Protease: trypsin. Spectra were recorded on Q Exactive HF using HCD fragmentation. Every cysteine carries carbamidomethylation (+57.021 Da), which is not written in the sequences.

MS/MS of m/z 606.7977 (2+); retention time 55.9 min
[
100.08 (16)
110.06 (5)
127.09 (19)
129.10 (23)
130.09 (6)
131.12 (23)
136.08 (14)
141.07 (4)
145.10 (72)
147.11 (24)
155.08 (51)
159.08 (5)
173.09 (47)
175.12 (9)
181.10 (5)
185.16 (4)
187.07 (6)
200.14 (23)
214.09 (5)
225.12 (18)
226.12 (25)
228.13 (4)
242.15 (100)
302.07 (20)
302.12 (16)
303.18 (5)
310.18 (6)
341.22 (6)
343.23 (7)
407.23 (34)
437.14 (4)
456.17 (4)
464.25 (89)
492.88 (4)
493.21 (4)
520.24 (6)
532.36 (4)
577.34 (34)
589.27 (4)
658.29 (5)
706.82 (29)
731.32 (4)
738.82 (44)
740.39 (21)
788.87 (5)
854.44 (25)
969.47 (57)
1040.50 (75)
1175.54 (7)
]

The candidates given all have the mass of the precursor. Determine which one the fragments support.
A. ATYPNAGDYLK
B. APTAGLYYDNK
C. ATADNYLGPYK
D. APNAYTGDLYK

The answer is C, ATADNYLGPYK.

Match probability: 99%
Peak identities: 129.10 y1-H2O | 130.09 y1-NH3 | 136.08 imm Y | 145.10 a2 | 147.11 y1 | 155.08 b2-H2O | 159.08 int AD-CO | 173.09 b2 | 187.07 int AD | 226.12 b3-H2O | 310.18 y2 | 407.23 y3 | 456.17 b5-NH3 | 464.25 y4 | 577.34 y5 | 740.39 y6 | 854.44 y7 | 969.47 y8 | 1040.50 y9